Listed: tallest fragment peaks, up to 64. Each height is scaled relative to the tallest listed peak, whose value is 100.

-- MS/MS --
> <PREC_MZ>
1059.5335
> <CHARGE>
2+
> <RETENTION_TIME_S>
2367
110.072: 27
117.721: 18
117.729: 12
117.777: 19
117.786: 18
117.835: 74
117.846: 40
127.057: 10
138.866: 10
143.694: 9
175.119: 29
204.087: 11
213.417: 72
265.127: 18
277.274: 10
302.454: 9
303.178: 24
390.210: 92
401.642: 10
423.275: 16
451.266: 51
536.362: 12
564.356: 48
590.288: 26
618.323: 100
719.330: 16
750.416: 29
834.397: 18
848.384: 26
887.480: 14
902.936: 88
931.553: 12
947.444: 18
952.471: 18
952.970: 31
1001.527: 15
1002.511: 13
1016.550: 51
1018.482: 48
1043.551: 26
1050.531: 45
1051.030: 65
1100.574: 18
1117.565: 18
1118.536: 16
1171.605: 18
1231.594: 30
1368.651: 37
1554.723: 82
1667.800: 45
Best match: LTVHLGEHNVAVEEGTEQR
Reliability: near certain
Formula: C89H144N28O32 | Precursor mass error: +1.1 ppm | Matched intensity: 58% | Bonds covered: 14 of 18 | Neutral mass: 2117.052 Da | Stretches of unproven order: L1-T2, G6-E7, G15-E17
Matched peaks: 175.119 -> y1, 303.178 -> y2, 590.288 -> y5, 719.330 -> y6, 848.384 -> y7, 947.444 -> y8, 1018.482 -> y9, 1117.565 -> y10, 1231.594 -> y11, 1368.651 -> y12, 1554.723 -> y14, 1667.800 -> y15, 834.397 -> y15(2+), 902.936 -> y16(2+), 952.471 -> y17(2+), 451.266 -> b4, 564.356 -> b5, 750.416 -> b7, 887.480 -> b8, 1001.527 -> b9, 1100.574 -> b10, 1171.605 -> b11, 423.275 -> a4, 1050.531 -> precursor-H2O(2+), 1051.030 -> precursor-NH3(2+), 110.072 -> immonium H, 952.970 -> y17(2+) M+1

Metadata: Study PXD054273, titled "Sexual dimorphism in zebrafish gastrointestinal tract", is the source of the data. Species: Danio rerio. The sample: material: gastrointestinal tract. For digestion, trypsin was used. Fragment spectra were generated by HCD and measured on Q Exactive HF.